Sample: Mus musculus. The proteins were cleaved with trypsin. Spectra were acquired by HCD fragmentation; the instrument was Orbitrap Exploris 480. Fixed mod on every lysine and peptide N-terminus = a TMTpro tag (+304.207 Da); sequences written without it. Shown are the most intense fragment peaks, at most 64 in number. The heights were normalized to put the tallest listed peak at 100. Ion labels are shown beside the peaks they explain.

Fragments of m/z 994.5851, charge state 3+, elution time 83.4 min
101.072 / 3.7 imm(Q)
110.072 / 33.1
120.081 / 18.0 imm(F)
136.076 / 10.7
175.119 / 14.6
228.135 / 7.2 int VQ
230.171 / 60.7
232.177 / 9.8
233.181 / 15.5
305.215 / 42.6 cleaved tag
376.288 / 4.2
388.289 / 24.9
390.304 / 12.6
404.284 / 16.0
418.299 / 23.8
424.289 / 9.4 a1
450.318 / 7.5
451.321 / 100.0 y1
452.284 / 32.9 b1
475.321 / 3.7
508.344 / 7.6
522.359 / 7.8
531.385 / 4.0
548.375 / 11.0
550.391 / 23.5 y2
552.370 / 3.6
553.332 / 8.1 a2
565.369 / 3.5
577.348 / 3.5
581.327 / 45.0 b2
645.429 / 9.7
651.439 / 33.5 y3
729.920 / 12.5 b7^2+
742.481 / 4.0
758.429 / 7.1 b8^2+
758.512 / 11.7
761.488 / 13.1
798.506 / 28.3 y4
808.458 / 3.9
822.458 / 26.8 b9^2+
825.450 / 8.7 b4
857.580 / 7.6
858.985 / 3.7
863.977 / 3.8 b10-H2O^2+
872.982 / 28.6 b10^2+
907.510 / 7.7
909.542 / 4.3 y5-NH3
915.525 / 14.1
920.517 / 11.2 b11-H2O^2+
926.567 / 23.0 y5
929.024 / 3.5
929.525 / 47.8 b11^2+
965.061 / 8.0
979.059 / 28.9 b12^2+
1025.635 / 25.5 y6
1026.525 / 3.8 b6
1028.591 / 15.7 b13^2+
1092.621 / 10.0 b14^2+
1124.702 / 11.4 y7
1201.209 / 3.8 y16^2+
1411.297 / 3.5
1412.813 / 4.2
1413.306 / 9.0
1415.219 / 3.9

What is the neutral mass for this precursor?
Computed: 2980.733 Da. Method: (m/z − 1.00728) × 3.

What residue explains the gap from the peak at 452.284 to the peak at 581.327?
The separation is 129.043, consistent with glutamate (E) at residue mass 129.043.

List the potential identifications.
FEPFSNKGQTLVVQFTVK
Probability correct: 0.99